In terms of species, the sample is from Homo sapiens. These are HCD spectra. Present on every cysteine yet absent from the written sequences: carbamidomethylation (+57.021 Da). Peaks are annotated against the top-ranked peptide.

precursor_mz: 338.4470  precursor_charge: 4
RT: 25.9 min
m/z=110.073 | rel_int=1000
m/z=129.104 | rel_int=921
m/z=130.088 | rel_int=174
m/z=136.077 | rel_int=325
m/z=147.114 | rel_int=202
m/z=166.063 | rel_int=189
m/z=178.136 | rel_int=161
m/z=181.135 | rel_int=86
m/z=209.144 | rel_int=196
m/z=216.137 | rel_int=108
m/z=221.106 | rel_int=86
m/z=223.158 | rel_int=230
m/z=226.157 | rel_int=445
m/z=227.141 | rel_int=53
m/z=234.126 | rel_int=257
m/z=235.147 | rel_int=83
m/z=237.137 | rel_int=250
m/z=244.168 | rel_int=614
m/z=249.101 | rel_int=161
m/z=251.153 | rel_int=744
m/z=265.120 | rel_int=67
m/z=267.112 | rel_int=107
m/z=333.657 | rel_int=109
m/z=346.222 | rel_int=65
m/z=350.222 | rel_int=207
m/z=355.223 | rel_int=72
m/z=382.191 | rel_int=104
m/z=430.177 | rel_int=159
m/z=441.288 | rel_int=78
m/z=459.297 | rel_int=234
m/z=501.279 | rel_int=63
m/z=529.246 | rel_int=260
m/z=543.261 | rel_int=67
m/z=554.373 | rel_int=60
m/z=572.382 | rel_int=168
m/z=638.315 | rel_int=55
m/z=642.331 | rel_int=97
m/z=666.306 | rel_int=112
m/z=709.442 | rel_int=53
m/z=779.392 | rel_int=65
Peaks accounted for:
  147.114 y(1) +K
  244.168 y(2) +P
  459.297 y(4) +SK
  572.382 y(5) +L
  709.442 y(6) +H
  355.223 y(6) 2+
  501.279 y(8) 2+ +YE
  251.153 b(2) +LH
  350.222 b(3) +V
  642.331 b(5) +YE
  779.392 b(6) +H
  129.104 y(1)-H2O
  130.088 y(1)-NH3
  226.157 y(2)-H2O
  227.141 y(2)-NH3
  441.288 y(4)-H2O
  554.373 y(5)-H2O
  346.222 y(6)-H2O 2+
  223.158 a(2)
  209.144 int. HV-CO
  216.137 int. SK
  237.137 int. HV
  249.101 int. EH-H2O
  267.112 int. EH
  430.177 int. YEH
  529.246 int. HVYE
  543.261 int. YEHL
  110.073 imm(H)
  136.077 imm(Y)
Peptide call: LHVYEHLSKPK [firm, 99%]
Calculated mass: 1349.7456 Da | Error: +9.8 ppm | Intensity explained: 85% | Backbone bonds with an ion: 7 of 10 | Protein: SLAM family member 7 (SLAMF7, Q9NQ25) | Protein positions: 122-132 | Species: Homo sapiens | Order taken from the database: L1-H2, Y4-E5, S8-K9